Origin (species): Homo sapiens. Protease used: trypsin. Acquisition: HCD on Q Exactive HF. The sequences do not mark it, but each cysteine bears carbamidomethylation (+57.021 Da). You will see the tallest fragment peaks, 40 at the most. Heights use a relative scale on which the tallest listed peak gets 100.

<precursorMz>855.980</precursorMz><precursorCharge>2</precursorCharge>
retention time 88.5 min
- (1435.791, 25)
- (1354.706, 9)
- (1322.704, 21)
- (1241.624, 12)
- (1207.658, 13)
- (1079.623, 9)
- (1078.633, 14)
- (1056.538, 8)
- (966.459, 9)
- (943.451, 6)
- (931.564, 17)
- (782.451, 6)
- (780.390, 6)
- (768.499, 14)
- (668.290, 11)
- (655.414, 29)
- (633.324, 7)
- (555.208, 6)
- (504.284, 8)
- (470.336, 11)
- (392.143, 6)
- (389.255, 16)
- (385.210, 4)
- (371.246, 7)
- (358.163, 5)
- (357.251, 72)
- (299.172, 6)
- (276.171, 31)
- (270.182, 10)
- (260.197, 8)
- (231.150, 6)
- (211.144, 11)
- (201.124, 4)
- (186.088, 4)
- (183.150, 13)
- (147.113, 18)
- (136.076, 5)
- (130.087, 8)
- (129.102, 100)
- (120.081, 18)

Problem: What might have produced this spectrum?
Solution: FKLDEFYIGQIPLK
Probability: 0.99

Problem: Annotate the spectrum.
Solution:
  147.113 y1
  260.197 y2
  357.251 y3
  470.336 y4
  655.414 y6
  768.499 y7
  931.564 y8
  1078.633 y9
  1322.704 y11
  1435.791 y12
  782.451 y13(2+)
  276.171 b2
  389.255 b3
  504.284 b4
  633.324 b5
  780.390 b6
  943.451 b7
  1056.538 b8
  1241.624 b10
  1354.706 b11
  129.102 y1-H2O
  130.087 y1-NH3
  371.246 b3-H2O
  183.150 int IP-CO
  186.088 int GQ
  211.144 int IP
  299.172 int IGQ
  358.163 int LDE
  392.143 int DEF
  555.208 int DEFY
  120.081 imm(F)
  136.076 imm(Y)

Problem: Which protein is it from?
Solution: Histone-lysine N-methyltransferase SETD1A (SETD1A, O15047), residues 81 to 94.